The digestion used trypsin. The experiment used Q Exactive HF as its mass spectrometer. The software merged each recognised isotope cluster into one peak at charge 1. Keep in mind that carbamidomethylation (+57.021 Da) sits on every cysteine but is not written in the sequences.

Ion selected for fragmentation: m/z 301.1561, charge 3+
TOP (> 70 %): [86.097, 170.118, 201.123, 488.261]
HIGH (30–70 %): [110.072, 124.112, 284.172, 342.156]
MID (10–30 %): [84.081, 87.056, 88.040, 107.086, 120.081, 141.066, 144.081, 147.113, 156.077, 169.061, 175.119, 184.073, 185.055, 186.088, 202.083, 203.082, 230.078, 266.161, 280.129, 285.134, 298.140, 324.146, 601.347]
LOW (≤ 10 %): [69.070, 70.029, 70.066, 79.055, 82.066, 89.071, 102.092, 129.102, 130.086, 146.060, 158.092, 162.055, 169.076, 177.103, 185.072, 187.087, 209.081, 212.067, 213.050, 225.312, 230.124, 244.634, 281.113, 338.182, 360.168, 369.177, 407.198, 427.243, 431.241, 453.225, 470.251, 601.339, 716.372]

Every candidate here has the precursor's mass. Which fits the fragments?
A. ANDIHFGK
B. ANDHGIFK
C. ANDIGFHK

C, peptide ANDIGFHK. Matched b and y ions by option: 6 for A, 4 for B and 8 for C.

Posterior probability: 0.99
Labelled peaks: y1 = 147.113, y2 = 284.172, y3 = 431.241, y4 = 488.261, y4^2 = 244.634, y5 = 601.347, y6 = 716.372, b2 = 186.088, y1-H2O = 129.102, y1-NH3 = 130.086, y2-H2O = 266.161, y4-H2O = 470.251, y7-NH3^2 = 407.198, b2-NH3 = 169.061, a2 = 158.092, internal GFH = 342.156, immonium K-NH3 = 84.081, immonium L/I = 86.097, immonium N = 87.056, immonium D = 88.040, immonium H = 110.072, immonium F = 120.081